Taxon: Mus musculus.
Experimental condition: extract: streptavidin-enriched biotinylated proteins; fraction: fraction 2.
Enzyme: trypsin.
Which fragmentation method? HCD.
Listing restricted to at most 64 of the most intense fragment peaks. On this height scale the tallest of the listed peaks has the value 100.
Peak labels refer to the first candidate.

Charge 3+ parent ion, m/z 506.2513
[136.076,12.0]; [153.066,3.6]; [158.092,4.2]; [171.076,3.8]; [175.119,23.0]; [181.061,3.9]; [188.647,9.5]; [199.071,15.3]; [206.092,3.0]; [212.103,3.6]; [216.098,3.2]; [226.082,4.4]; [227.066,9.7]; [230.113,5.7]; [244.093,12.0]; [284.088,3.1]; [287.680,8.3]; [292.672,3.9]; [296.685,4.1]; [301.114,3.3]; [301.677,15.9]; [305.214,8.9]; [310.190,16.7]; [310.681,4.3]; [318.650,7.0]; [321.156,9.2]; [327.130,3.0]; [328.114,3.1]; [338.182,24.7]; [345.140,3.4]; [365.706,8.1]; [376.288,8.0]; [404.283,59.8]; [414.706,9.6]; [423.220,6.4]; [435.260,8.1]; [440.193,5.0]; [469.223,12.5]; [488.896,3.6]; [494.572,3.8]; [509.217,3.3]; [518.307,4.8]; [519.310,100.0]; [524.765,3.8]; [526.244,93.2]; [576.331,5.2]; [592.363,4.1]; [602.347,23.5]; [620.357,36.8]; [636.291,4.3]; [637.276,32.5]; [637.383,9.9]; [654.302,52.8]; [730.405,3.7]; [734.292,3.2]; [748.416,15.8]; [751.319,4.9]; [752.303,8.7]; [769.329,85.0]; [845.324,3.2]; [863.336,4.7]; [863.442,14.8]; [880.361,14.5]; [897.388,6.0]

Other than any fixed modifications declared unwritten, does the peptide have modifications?
Yes, namely a TMTpro tag on the N-terminus.

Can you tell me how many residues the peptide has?
It has 10 residues.

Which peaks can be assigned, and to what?
175.119 y(1)
338.182 y(2)
469.223 y(3)
526.244 y(4)
654.302 y(5)
769.329 y(6)
897.388 y(7)
404.283 b(1)
519.310 b(2)
620.357 b(3)
748.416 b(4)
863.442 b(5)
158.092 y(1)-NH3
321.156 y(2)-NH3
509.217 y(4)-NH3
637.276 y(5)-NH3
751.319 y(6)-H2O
752.303 y(6)-NH3
880.361 y(7)-NH3
440.193 y(7)-H2O^2
602.347 b(3)-H2O
730.405 b(4)-H2O
376.288 a(1)
592.363 a(3)
212.103 int(TQ-H2O)
216.098 int(QD-CO)
230.113 int(TQ)
244.093 int(QD)
301.114 int(DQG)
327.130 int(DTQ-H2O)
345.140 int(DTQ)
136.076 immonium Y
305.214 tag ion

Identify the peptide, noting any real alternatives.
1) [TMTpro]-VDTQDQGMYR	99%

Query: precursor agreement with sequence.
Against the calculated m/z of 506.2510, the error is +0.6 ppm.